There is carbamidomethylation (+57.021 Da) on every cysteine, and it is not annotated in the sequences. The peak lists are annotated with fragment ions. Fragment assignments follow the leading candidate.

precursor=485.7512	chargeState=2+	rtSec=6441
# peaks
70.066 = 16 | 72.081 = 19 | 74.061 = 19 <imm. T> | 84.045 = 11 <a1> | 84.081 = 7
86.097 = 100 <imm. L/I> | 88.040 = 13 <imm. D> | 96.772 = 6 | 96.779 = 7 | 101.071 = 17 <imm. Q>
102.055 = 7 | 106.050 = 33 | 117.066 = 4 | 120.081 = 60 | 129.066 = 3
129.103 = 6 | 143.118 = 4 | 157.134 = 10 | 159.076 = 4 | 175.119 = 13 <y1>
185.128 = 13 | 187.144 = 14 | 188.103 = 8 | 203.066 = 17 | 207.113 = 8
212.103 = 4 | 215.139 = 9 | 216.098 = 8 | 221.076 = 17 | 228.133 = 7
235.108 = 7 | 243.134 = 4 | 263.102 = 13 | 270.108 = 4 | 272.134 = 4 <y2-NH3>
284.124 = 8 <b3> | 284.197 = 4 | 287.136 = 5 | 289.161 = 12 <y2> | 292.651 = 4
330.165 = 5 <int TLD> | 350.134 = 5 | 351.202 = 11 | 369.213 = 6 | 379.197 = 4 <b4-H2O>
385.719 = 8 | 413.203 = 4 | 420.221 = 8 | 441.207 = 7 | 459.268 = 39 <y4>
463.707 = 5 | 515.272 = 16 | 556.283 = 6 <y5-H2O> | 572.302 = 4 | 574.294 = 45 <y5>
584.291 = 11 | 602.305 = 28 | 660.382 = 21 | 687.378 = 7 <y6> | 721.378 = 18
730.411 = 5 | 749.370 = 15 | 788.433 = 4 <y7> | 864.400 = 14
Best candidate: [Gln->pyro-Glu]-QATLDGINR
Chance of being right: 99%
Other candidates: none close
Modified residues: cyclisation to pyroglutamate on the N-terminus
Monoisotopic mass: 969.4880 Da
Error: -0.1 ppm
Bond coverage: 6 of 8
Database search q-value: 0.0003
Order not fixed by the main ion series: Q1-A2, G6-I7

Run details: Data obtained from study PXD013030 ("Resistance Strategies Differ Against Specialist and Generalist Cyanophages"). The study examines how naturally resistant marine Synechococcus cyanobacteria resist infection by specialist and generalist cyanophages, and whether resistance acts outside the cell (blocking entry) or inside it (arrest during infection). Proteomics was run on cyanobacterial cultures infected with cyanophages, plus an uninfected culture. Sample conditions: organism: Synechococcus; treatment: cyanophage infection. For digestion, trypsin was used. Data were collected with HCD fragmentation on Q Exactive.